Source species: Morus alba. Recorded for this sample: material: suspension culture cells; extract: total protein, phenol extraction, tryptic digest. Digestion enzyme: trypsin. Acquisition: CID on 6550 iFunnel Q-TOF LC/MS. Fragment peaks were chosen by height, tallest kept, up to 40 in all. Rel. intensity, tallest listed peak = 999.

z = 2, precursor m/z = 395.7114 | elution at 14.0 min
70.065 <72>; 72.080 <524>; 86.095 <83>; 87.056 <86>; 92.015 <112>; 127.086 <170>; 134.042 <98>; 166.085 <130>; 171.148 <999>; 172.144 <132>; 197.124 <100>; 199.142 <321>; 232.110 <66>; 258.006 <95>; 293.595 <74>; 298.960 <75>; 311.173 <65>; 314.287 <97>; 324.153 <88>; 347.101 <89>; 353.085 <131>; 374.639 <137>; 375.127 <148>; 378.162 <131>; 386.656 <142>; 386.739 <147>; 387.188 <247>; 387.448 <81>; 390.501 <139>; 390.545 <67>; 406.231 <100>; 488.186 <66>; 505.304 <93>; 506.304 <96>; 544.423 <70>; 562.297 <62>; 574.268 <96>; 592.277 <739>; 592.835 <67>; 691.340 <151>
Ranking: no peptide assigned
Precursor neutral mass: 789.408 Da